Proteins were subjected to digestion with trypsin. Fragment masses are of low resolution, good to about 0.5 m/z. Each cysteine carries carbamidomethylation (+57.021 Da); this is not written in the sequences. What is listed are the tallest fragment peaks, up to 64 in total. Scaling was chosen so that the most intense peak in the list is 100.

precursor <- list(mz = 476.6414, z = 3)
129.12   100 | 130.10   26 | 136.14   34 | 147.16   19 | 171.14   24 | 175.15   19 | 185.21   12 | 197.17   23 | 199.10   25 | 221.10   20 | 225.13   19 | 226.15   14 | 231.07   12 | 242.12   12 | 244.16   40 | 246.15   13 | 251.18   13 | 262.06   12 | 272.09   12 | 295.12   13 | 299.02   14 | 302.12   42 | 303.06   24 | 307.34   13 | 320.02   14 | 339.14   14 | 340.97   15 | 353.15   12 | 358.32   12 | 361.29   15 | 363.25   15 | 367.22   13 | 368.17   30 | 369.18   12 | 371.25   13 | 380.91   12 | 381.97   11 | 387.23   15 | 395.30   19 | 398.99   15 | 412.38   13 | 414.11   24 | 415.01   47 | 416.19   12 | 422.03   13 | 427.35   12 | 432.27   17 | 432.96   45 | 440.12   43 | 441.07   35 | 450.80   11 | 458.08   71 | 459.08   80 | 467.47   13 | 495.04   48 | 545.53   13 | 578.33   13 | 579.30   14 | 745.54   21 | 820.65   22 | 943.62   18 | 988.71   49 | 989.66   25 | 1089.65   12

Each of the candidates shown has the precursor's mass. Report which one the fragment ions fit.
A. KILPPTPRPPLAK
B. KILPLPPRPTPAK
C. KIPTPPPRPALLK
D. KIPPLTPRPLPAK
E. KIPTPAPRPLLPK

E
The b and y ions that match come to 4 for A, 5 for B, 9 for C, 7 for D and 12 for E.

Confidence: 99%
Peaks accounted for: 147.16 y1 | 244.16 y2 | 820.65 y7 | 988.71 y9 | 495.04 y9(2+) | 1089.65 y10 | 545.53 y10(2+) | 440.12 b4 | 353.15 b7(2+) | 129.12 y1-H2O | 225.13 b2-NH3 | 242.12 b2 or y6(3+) | 339.14 b3 or y3-H2O | 989.66 y9 M+1